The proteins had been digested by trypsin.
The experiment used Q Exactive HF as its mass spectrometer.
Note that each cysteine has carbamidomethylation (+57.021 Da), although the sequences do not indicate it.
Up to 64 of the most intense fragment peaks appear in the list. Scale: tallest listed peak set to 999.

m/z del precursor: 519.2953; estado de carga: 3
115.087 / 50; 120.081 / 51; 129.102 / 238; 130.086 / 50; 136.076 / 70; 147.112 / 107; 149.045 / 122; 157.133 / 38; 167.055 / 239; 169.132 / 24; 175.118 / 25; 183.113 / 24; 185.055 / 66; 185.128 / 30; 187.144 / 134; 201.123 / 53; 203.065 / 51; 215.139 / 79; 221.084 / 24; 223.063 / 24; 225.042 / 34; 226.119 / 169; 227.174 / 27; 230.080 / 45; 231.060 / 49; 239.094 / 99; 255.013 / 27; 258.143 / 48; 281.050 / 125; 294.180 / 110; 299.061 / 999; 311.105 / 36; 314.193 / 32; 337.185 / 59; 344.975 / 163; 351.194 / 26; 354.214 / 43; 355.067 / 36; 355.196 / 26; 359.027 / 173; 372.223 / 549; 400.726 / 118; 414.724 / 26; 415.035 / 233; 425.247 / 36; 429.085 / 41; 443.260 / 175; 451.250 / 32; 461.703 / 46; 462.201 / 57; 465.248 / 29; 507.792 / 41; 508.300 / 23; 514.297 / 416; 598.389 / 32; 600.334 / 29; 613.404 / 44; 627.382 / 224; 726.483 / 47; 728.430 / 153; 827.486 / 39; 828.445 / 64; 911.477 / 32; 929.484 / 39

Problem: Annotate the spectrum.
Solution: 147.112 is y1, 372.223 is y3, 443.260 is y4, 514.297 is y5, 627.382 is y6, 314.193 is y6^2+, 728.430 is y7, 827.486 is y8, 231.060 is b2, 600.334 is b5, 828.445 is b7, 414.724 is b7^2+, 929.484 is b8, 465.248 is b8^2+, 129.102 is y1-H2O, 130.086 is y1-NH3, 258.143 is y2-NH3, 354.214 is y3-H2O, 355.196 is y3-NH3, 425.247 is y4-H2O, 911.477 is b8-H2O, 203.065 is a2

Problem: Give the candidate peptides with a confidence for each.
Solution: DDKKLEVTLAAPQK (high)

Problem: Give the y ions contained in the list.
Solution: y1, y3, y4, y5, y6, y7 and y8.

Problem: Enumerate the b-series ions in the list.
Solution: b2, b5, b7 and b8.

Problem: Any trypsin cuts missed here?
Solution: 2 (after K3 and K4).

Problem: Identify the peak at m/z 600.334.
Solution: The peak at m/z 600.334 is the ion b5, which here means the first 5 residues (DDKKL), charge 1+.